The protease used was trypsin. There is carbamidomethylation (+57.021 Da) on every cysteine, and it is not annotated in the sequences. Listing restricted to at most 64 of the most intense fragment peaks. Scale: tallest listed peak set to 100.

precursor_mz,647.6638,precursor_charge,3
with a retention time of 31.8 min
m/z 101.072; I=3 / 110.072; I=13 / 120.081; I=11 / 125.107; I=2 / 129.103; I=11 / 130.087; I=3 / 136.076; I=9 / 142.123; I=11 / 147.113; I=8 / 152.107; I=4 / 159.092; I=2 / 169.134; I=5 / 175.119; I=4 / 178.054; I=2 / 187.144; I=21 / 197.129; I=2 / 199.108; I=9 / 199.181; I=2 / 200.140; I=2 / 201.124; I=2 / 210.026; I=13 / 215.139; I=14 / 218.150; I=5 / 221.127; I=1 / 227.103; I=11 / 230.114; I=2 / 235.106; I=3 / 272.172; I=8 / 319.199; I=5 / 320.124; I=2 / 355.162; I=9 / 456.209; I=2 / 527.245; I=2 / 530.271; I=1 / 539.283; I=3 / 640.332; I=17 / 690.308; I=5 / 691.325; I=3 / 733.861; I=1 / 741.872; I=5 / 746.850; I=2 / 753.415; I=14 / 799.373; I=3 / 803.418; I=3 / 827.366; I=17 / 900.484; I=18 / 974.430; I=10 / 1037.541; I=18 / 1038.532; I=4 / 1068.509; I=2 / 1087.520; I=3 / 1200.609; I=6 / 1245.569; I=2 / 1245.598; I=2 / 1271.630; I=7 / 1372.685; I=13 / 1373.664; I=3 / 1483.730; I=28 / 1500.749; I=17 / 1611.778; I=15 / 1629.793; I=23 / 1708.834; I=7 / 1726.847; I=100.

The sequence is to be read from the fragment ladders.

Precursor: m/z 647.6638; charge: 3+; neutral mass: 1939.970 Da.

Stepping through the y ions from the C-terminus, beginning from water plus a proton (19.018):
y1 147.113: +128.095 = K
y2 218.150: +71.037 = A
y3 319.199: +101.049 = T
y5 539.283: +220.084 = a gap consistent with G + Y
y6 640.332: +101.049 = T
y7 753.415: +113.083 = L/I
y8 900.484: +147.069 = F
y9 1037.541: +137.057 = H
y10 1200.609: +163.068 = Y
y12 1372.685: +172.076 = a gap consistent with A + T
y13 1500.749: +128.064 = Q
y14 1629.793: +129.044 = E
y15 1726.847: +97.054 = P
Last y ion to MH+: 214.13 = a gap consistent with L/I + T

Putting the steps together: {214.13}PEQ{172.076}YHFLT{220.084}TAK. This is not a full sequence. Any L could be I.

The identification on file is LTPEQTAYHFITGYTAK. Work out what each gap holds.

LT accounts for the 214.13 gap (calc. 214.132).
TA accounts for the 172.076 gap (calc. 172.085).
GY accounts for the 220.084 gap (calc. 220.085).
Peptide mass: 1939.968 Da (calculated).

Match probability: 99%
Peak annotations: 147.11 is y1; 218.15 is y2; 319.20 is y3; 539.28 is y5; 640.33 is y6; 753.42 is y7; 900.48 is y8; 1037.54 is y9; 1200.61 is y10; 1372.69 is y12; 1500.75 is y13; 1629.79 is y14; 1726.85 is y15; 215.14 is b2; 129.10 is y1-H2O; 130.09 is y1-NH3; 200.14 is y2-H2O; 201.12 is y2-NH3; 1483.73 is y13-NH3; 741.87 is y13-H2O 2+; 1611.78 is y14-H2O; 1708.83 is y15-H2O; 197.13 is b2-H2O; 187.14 is a2; 199.11 is int(TP); 227.10 is int(PE); 230.11 is int(QT); 235.11 is int(AY); 355.16 is int(PEQ); 456.21 is int(TPEQ); 527.25 is int(PEQTA); 690.31 is int(PEQTAY); 101.07 is imm(Q); 110.07 is imm(H); 120.08 is imm(F); 136.08 is imm(Y)